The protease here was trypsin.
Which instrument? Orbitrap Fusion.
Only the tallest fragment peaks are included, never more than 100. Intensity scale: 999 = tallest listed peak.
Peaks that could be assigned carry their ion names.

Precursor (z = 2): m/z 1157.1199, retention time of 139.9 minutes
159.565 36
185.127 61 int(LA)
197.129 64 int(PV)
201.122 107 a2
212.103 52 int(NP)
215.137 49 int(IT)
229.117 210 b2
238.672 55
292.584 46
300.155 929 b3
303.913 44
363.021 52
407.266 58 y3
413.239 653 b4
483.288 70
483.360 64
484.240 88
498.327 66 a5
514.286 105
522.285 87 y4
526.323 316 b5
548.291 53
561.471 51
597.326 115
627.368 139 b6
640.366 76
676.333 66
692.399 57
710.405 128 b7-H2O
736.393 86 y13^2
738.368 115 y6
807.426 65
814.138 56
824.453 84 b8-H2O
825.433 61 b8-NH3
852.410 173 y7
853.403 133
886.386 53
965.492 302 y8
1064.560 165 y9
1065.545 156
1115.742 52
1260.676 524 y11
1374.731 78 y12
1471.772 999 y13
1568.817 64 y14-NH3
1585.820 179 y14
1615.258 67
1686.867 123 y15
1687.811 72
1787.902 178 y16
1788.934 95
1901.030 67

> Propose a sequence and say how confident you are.
DLALITTNPNPVVLNSEDFIK
Posterior probability: 99%

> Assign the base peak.
That peak, m/z 1471.772, is y13: the last 13 residues (PNPVVLNSEDFIK), charge 1+.

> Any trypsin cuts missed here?
Zero missed sites.